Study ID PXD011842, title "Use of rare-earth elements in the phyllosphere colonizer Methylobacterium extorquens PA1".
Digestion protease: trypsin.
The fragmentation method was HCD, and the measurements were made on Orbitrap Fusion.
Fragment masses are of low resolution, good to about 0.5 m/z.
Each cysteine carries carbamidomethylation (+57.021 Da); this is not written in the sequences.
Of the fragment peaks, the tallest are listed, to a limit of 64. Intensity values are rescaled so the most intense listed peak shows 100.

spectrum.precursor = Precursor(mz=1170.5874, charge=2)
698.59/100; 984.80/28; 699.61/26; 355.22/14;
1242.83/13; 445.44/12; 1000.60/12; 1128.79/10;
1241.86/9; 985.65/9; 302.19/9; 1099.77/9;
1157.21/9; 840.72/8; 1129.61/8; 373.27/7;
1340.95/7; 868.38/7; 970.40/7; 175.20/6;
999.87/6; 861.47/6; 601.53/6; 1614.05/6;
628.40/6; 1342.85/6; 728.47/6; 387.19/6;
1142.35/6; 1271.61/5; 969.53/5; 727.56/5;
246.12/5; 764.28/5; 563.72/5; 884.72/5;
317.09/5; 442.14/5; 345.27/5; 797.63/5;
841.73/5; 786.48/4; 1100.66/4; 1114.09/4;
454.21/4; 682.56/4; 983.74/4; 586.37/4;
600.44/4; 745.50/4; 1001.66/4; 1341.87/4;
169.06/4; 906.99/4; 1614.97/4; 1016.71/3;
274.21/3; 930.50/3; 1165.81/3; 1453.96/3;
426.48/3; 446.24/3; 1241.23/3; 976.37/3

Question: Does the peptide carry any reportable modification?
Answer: No reportable modification.

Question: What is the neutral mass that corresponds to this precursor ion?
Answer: Evaluating 2 × (m/z − 1.00728) gives 2339.160 Da.

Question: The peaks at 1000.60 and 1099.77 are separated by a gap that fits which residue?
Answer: The interval measures 99.17 and matches valine (V), residue mass 99.07.

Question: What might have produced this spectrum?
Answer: MGIAPEQCLVIEDSVPGVQAAR, 99%

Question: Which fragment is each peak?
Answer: 175.20 -> y1+; 302.19 -> b3+; 355.22 -> b4-H2O+; 373.27 -> b4+; 445.44 -> y4+; 601.53 -> y6+; 698.59 -> y7+; 699.61 -> y7+ M+1; 727.56 -> b7+; 797.63 -> y8+; 884.72 -> y9+; 983.74 -> b9-NH3+; 984.80 -> y18++; 1000.60 -> b9+; 1001.66 -> b9+ M+1; 1099.77 -> b10+; 1100.66 -> b10+ M+1; 1128.79 -> y11+; 1129.61 -> y11+ M+1; 1241.86 -> y12+; 1340.95 -> y13+; 1341.87 -> b12+; 1453.96 -> y14+; 1614.05 -> y15+

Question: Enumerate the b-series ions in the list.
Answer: b3, b4, b7, b9, b10 and b12.